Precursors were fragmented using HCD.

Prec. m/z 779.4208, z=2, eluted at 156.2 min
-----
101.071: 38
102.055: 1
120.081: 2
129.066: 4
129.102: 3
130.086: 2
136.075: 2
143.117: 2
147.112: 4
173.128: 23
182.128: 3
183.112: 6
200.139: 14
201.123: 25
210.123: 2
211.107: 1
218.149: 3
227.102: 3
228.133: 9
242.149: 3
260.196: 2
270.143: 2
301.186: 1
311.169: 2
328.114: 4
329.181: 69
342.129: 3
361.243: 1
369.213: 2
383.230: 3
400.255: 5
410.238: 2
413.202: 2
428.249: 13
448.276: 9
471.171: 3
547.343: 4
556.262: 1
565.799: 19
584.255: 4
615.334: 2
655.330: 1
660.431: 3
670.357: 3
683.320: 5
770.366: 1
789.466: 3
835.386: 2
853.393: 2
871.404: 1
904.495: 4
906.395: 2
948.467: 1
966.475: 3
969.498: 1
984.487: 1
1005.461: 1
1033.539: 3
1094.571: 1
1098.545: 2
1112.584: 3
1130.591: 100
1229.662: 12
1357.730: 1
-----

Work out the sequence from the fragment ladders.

The 2+ precursor ion, m/z 779.4208, has neutral mass 1556.827 Da.

y-ion series, C-terminus onward, starting at 19.018 (water plus a proton):
y1 147.112: +128.094 = K
y2 260.196: +113.084 = L/I
y3 361.243: +101.047 = T
y4 448.276: +87.033 = S
y5 547.343: +99.067 = V
y6 660.431: +113.088 = L/I
y7 789.466: +129.035 = E
y8 904.495: +115.029 = D
y9 1033.539: +129.044 = E
y10 1130.591: +97.052 = P
y11 1229.662: +99.071 = V
Delta (MH+ - last y): 328.17 = residues left unassigned

Reading from the N-terminal end, the b series starts at a proton (1.007):
b2 201.123: +200.116 = a gap that fits L/I + S, or T + V (order open)
b3 329.181: +128.058 = Q
b4 428.249: +99.068 = V

These steps get as far as [200.116]QVPEDELVSTLK, leaving the gaps open. Each L may be isoleucine.

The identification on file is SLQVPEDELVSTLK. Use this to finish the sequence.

Gap 200.116 -> SL (200.116)
Whole peptide: calculated 1556.830 Da, measured 1556.827.

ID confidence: near certain, 99%
Fragment annotation:
1130.591	y10+
329.181	b3+
101.071	immonium Q
201.123	b2+
173.128	a2+
565.799	y10++
200.139	internal-QV-CO
428.249	b4+
1229.662	y11+
228.133	internal-QV
448.276	y4+
183.112	b2-H2O+
683.320	internal-PEDELV
400.255	a4+
584.255	internal-PEDEL
547.343	y5+
147.112	y1+
904.495	y8+
342.129	internal-PED
242.149	internal-LQ
670.357	y12-H2O++
227.102	internal-PE
789.466	y7+
471.171	internal-PEDE
129.102	y1-H2O+
1112.584	y10-H2O+
1033.539	y9+
660.431	y6+
615.334	y11++
260.196	y2+
130.086	y1-NH3+
311.169	b3-H2O+
410.238	b4-H2O+
301.186	a3+
102.055	immonium E
361.243	y3+